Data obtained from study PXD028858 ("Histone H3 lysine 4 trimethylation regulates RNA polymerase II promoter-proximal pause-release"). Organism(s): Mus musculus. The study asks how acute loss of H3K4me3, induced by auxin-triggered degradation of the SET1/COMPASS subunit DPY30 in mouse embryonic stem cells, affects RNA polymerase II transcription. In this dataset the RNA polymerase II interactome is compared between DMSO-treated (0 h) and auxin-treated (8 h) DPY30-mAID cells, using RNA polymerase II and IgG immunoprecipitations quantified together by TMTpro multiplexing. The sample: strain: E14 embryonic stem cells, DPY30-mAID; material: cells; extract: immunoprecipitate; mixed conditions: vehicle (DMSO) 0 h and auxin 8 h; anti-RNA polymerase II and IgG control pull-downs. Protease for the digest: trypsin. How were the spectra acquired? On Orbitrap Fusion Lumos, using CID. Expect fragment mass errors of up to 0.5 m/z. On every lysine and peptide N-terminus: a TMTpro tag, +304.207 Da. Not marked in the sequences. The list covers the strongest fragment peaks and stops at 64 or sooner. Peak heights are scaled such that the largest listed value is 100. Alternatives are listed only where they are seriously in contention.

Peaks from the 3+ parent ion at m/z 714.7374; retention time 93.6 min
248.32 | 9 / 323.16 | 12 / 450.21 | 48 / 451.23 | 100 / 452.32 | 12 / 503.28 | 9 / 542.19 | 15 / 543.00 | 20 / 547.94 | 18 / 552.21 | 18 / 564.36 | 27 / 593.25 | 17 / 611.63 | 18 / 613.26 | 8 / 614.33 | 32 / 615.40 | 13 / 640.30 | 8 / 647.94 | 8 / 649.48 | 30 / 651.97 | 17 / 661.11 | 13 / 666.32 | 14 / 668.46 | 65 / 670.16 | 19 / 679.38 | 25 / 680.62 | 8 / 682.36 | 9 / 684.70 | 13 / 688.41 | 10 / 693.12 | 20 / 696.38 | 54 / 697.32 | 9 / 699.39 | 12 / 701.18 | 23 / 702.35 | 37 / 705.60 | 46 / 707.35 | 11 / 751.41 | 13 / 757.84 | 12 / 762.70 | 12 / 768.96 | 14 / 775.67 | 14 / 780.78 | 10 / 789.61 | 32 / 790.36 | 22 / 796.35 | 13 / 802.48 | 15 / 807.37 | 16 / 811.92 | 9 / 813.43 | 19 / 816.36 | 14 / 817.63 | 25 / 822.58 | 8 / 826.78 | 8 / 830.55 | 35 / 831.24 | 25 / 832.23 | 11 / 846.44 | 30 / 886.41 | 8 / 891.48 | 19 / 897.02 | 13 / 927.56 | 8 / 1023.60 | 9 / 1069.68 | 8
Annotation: 451.23 y1 | 564.36 y2 | 679.38 y3 | 807.37 y4 | 684.70 y9^2+ | 1023.60 b6 | 547.94 b7^2+ | 668.46 b9^2+ | 846.44 b12^2+ | 503.28 a2 or b6-H2O^2+ | 790.36 y4-NH3 or b11^2+ | 452.32 y1 iso1
Proposed sequence: IIDETM[+15.9949]AQLQDLK (99%)
Mods: oxidation on M6; Molecular formula: C81[13C]14H162N18[15N]4O30S; Calculated mass: 2141.1899 Da; Error: +0.2 ppm; Intensity explained: 28%; Bonds covered: 7 of 12; From protein: Structural maintenance of chromosomes protein 1A (Smc1a, Q9CU62); Protein positions: 862-874; Precursor neutral mass: 2141.190 Da; Residues whose order the peaks leave open: I1-E4, T5-M6, Q8-L9